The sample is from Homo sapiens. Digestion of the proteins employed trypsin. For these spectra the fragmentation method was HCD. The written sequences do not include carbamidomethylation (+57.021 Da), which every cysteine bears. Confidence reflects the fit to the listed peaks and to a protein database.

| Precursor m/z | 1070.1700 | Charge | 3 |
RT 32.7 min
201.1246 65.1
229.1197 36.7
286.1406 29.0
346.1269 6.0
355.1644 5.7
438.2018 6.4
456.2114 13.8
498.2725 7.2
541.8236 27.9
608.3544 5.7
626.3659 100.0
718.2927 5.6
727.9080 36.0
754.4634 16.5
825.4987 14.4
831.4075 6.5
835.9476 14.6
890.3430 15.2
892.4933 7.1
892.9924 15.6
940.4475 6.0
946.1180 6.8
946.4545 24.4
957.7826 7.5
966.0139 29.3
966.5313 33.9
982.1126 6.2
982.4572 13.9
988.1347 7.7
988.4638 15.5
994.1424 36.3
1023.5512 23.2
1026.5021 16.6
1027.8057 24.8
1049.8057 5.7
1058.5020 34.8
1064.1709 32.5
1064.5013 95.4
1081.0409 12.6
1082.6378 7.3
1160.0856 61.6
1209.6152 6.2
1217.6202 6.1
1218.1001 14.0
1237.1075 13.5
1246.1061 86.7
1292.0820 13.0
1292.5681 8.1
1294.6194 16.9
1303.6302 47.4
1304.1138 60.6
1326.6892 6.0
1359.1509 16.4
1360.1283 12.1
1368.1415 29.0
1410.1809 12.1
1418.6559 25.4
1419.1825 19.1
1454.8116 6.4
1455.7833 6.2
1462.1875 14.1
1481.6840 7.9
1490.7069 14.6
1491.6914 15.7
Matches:
#1 DLGSTEDGDGTDDFLTDKEDEKAKPPREK - 99%
Modified residues: none; Chemical formula: C133H210N36O56; Monoisotopic mass: 3207.4691 Da; Precursor error: +5.9 ppm; Source protein: Surfeit locus protein 2 (SURF2, Q15527); Taxon: Homo sapiens; Observed mass: 3207.488 Da
Fragment ions:
* 201.1246 = a2
* 229.1197 = b2
* 286.1406 = b3
* 346.1269 = int(TED)
* 355.1644 = b4-H2O
* 456.2114 = b5-H2O
* 541.8236 = y9²⁺
* 608.3544 = y5-H2O
* 626.3659 = y5
* 718.2927 = b7
* 727.9080 = y12²⁺
* 754.4634 = y6
* 825.4987 = y7
* 835.9476 = y14²⁺
* 890.3430 = b9
* 892.4933 = y15²⁺
* 966.0139 = y16²⁺
* 1064.1709 = parent-H2O³⁺
* 1064.5013 = parent-NH3³⁺
* 1081.0409 = y18²⁺
* 1082.6378 = y9
* 1160.0856 = y20²⁺
* 1237.1075 = y22-H2O²⁺
* 1246.1061 = y22²⁺
* 1292.0820 = b24²⁺
* 1294.6194 = y23-H2O²⁺
* 1303.6302 = y23²⁺
* 1359.1509 = y24-H2O²⁺
* 1368.1415 = y24²⁺
* 1418.6559 = y25²⁺
* 1454.8116 = y12
* 1462.1875 = y26²⁺
* 1481.6840 = y27-H2O²⁺
* 1490.7069 = y27²⁺